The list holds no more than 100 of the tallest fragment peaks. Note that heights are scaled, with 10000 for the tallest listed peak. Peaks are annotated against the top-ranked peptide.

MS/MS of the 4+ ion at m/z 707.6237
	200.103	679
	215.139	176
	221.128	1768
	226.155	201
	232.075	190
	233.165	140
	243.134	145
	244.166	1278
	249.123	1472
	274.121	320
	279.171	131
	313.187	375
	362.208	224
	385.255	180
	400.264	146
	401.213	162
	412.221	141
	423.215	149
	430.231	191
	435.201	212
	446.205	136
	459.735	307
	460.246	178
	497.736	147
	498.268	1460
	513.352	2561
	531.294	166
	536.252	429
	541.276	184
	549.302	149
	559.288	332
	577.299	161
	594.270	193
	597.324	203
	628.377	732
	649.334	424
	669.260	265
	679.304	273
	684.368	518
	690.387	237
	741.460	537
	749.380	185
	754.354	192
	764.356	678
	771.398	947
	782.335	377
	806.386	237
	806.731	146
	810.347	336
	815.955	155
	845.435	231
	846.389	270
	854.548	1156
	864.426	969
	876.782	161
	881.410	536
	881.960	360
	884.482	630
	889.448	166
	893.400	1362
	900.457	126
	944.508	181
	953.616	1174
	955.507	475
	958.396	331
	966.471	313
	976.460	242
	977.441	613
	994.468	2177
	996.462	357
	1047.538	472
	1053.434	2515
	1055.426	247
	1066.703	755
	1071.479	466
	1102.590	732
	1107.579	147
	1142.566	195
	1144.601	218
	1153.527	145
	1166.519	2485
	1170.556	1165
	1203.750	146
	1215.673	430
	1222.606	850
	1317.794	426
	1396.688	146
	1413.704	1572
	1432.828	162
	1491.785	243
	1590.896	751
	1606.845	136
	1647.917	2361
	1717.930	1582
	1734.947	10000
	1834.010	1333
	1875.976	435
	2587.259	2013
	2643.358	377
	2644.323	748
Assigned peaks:
244.166,y2
400.264,y3
513.352,y4
628.377,y5
741.460,y6
854.548,y7
953.616,y8
1066.703,y9
1203.750,y10
1317.794,y11
1432.828,y12
1590.896,y14
1647.917,y15
1734.947,y16
1834.010,y17
2643.358,y24
749.380,b7
994.468,b9
497.736,b9++
881.410,b17++
226.155,y2-H2O
815.955,y15-NH3++
1717.930,y16-NH3
846.389,b8-NH3
423.215,b8-H2O++
976.460,b9-H2O
977.441,b9-NH3
966.471,a9
215.139,int(LT)
Best hit: ALTDKGYNMVSGGTDNHLVLLDLRPK
Posterior probability: 99%
Competing matches: nothing close
Elemental formula: C123H203N35O39S
Calculated monoisotopic mass: 2826.4698 Da
Share of listed intensity explained: 46%
Precursor neutral mass: 2826.466 Da
Stretches of unproven order: A1-L2, T3-Y7, N8-M9, G13-T14, P25-K26

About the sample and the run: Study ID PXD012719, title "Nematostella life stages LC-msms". Source species: Nematostella vectensis. Proteins were cut into peptides with trypsin. Mass spectrometer: Q Exactive. Peaks come from MaxQuant's processed lists, in which most multiply charged fragments are given as 1+.